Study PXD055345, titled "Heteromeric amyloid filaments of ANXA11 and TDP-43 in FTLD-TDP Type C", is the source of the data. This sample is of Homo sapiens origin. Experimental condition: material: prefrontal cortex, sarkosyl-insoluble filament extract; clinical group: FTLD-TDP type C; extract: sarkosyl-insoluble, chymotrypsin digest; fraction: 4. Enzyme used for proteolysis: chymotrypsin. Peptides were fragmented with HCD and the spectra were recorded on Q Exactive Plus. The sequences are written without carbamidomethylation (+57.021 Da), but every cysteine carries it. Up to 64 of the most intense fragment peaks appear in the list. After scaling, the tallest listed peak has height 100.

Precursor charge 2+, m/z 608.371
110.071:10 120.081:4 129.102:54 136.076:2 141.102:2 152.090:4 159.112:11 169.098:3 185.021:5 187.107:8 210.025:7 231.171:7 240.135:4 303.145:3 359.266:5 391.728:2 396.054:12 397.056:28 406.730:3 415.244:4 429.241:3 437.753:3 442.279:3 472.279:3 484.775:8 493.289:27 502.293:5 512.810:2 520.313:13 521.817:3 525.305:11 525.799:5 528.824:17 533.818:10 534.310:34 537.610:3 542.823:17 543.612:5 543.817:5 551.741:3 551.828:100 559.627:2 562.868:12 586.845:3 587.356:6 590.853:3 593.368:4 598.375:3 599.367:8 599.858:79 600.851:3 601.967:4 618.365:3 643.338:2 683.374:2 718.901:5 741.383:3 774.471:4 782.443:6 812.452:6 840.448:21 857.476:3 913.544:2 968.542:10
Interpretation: SVVRRCVKVL
Match confidence: 0.99
Chemical formula: C52H98N18O13S
Share of listed intensity explained: 42%
Bonds covered: 6 of 9
Source protein: Calcium/calmodulin-dependent protein kinase type II subunit alpha (CAMK2A, Q9UQM7)
Protein positions: 25-34
Organism: Homo sapiens
Stretches of unproven order: S1-V2, V3-R4, C6-V7
Peak annotations:
110.071 10 none
120.081 4 none
129.102 54 none
136.076 2 none
141.102 2 none
152.090 4 none
159.112 11 a2
169.098 3 b2-H2O
185.021 5 none
187.107 8 b2
210.025 7 none
231.171 7 y2
240.135 4 none
303.145 3 none
359.266 5 y3
391.728 2 none
396.054 12 none
397.056 28 none
406.730 3 none
415.244 4 none
429.241 3 b7 2+
437.753 3 none
442.279 3 b4
472.279 3 none
484.775 8 b8-NH3 2+
493.289 27 b8 2+
502.293 5 none
512.810 2 none
520.313 13 none
521.817 3 none
525.305 11 none
525.799 5 none
528.824 17 none
533.818 10 b9-H2O 2+
534.310 34 b9-NH3 2+
537.610 3 none
542.823 17 b9 2+
543.612 5 none
543.817 5 none
551.741 3 none
551.828 100 none
559.627 2 none
562.868 12 none
586.845 3 none
587.356 6 none
590.853 3 none
593.368 4 none
598.375 3 b5
599.367 8 parent-H2O 2+
599.858 79 parent-NH3 2+
600.851 3 none
601.967 4 none
618.365 3 y5
643.338 2 none
683.374 2 none
718.901 5 none
741.383 3 b6-NH3
774.471 4 y6
782.443 6 none
812.452 6 none
840.448 21 b7-NH3
857.476 3 b7
913.544 2 y7-NH3
968.542 10 b8-NH3